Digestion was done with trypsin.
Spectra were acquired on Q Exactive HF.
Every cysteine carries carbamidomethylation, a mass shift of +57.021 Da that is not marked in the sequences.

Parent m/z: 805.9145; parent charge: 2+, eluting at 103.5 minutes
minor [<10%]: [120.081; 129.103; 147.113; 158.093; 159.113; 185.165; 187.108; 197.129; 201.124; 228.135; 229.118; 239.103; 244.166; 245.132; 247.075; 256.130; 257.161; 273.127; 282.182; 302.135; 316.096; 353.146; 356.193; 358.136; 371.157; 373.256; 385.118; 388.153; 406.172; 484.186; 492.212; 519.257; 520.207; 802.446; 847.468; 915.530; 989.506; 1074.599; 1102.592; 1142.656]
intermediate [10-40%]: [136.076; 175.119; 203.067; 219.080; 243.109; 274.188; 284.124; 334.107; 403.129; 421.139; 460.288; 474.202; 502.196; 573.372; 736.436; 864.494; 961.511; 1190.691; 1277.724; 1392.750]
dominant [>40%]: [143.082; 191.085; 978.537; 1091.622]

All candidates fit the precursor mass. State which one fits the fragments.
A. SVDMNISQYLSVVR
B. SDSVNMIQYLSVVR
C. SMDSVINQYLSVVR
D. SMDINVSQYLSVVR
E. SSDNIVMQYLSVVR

It's C: SMDSVINQYLSVVR. b and y ion matches: 9 for A, 8 for B, 16 for C, 11 for D and 7 for E.

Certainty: 99%
Fragment ions: 175.119 -> y1 +R; 274.188 -> y2 +V; 373.256 -> y3 +V; 460.288 -> y4 +S; 573.372 -> y5 +L; 736.436 -> y6 +Y; 864.494 -> y7 +Q; 978.537 -> y8 +N; 1091.622 -> y9 +I; 1190.691 -> y10 +V; 1277.724 -> y11 +S; 1392.750 -> y12 +D; 219.080 -> b2 +SM; 334.107 -> b3 +D; 421.139 -> b4 +S; 520.207 -> b5 +V; 158.093 -> y1-NH3; 257.161 -> y2-NH3; 847.468 -> y7-NH3; 961.511 -> y8-NH3; 1074.599 -> y9-NH3; 316.096 -> b3-H2O; 403.129 -> b4-H2O; 502.196 -> b5-H2O; 191.085 -> a2; 492.212 -> a5; 159.113 -> int(SV-CO); 187.108 -> int(SV); 201.124 -> int(LS); 203.067 -> int(DS); 228.135 -> int(IN); 243.109 -> int(NQ); 247.075 -> int(MD); 284.124 -> int(DSV-H2O); 302.135 -> int(DSV); 356.193 -> int(INQ); 406.172 -> int(NQY); 519.257 -> int(INQY); 136.076 -> imm(Y)